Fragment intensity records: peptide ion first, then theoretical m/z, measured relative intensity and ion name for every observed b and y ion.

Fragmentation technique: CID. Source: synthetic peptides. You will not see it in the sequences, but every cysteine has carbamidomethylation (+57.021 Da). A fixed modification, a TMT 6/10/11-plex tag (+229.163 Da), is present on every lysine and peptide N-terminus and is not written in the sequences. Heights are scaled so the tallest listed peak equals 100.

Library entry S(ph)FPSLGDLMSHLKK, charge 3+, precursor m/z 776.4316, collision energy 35
[376.276,2%] = y1
[492.342,1%] = y4^2
[535.858,2%] = y5^2
[601.378,1%] = y6^2
[641.290,3%] = b3
[657.920,6%] = y7^2
[715.434,1%] = y8^2
[728.322,34%] = b4
[733.534,4%] = y2
[741.339,2%] = b11^2
[743.944,100%] = y9^2
[844.003,1%] = y11^2
[846.618,1%] = y3
[892.529,8%] = y12^2
[966.063,6%] = y13^2
[1013.454,2%] = b7

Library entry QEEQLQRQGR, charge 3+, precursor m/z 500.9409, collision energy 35
[175.119,12%] = y1
[232.140,6%] = y2
[258.654,4%] = y4^2
[322.683,5%] = y5^2
[358.229,19%] = b1
[360.199,44%] = y3
[379.225,10%] = y6^2
[443.254,100%] = y7^2
[487.271,68%] = b2
[507.776,18%] = y8^2
[516.300,3%] = y4
[571.312,18%] = b7^2
[572.297,21%] = y9^2
[616.314,63%] = b3
[635.341,15%] = b8^2
[644.359,5%] = y5
[663.852,51%] = b9^2
[744.373,40%] = b4
[757.443,3%] = y6
[857.457,9%] = b5
[985.515,3%] = b6

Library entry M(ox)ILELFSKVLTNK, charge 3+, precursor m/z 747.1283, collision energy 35
[591.366,50%] = y3
[697.942,100%] = y8^2
[704.450,100%] = y4
[718.933,50%] = b8^2
[754.484,50%] = y9^2
[768.467,50%] = b9^2
[825.009,50%] = b10^2
[875.533,100%] = b11^2
[932.090,100%] = y12^2

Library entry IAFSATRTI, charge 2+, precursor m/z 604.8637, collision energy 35
[233.150,3%] = y2
[343.254,35%] = b1
[389.251,2%] = y3
[414.291,22%] = b2
[488.793,73%] = b7^2
[490.298,5%] = y4
[539.316,23%] = b8^2
[561.336,29%] = y5
[648.367,38%] = y6
[719.429,28%] = b5
[795.436,34%] = y7
[820.477,21%] = b6
[866.473,100%] = y8

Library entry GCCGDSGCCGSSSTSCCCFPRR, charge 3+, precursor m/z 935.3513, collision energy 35
[287.192,3%] = b1
[368.190,3%] = y5^2
[428.273,3%] = y3
[447.222,6%] = b2
[448.205,3%] = y6^2
[528.220,2%] = y7^2
[571.736,3%] = y8^2
[575.341,1%] = y4
[607.253,8%] = b3
[622.260,4%] = y9^2
[664.274,8%] = b4
[665.776,5%] = y10^2
[709.292,56%] = y11^2
[735.372,3%] = y5
[752.808,6%] = y12^2
[779.301,76%] = b5
[781.319,8%] = y13^2
[861.334,11%] = y14^2
[866.333,15%] = b6
[895.403,15%] = y6
[923.355,18%] = b7
[941.349,2%] = y15^2
[969.860,6%] = y16^2
[1013.376,100%] = y17^2
[1055.433,6%] = y7
[1070.890,4%] = y18^2
[1083.385,11%] = b8
[1099.401,5%] = y19^2
[1142.465,2%] = y8
[1179.416,2%] = y20^2
[1243.416,6%] = b9
[1259.431,4%] = y21^2
[1300.438,7%] = b10
[1315.467,25%] = b21^2
[1330.545,3%] = y10
[1387.470,4%] = b11
[1417.577,2%] = y11
[1474.502,4%] = b12
[1561.534,2%] = b13
[1662.581,2%] = b14

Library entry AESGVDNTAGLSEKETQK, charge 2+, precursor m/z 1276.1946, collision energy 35
[376.276,4%] = y1
[430.250,9%] = b2
[504.334,2%] = y2
[517.282,5%] = b3
[574.303,10%] = b4
[605.382,13%] = y3
[673.372,12%] = b5
[734.425,3%] = y4
[788.399,87%] = b6
[825.477,1%] = y11^2
[882.499,53%] = y12^2
[902.442,13%] = b7
[909.486,1%] = b14^2
[940.012,6%] = y13^2
[974.007,9%] = b15^2
[1003.489,13%] = b8
[1018.057,13%] = y15^2
[1061.573,28%] = y16^2
[1074.526,17%] = b9
[1088.560,9%] = b17^2
[1091.682,25%] = y5
[1126.094,14%] = y17^2
[1131.548,9%] = b10
[1220.725,11%] = y6
[1244.632,32%] = b11
[1307.757,37%] = y7
[1331.664,5%] = b12
[1420.841,9%] = y8
[1460.707,11%] = b13
[1477.863,29%] = y9
[1548.900,21%] = y10
[1649.947,14%] = y11
[1763.990,100%] = y12
[1817.964,6%] = b14
[1879.017,11%] = y13
[1947.007,15%] = b15
[1978.086,2%] = y14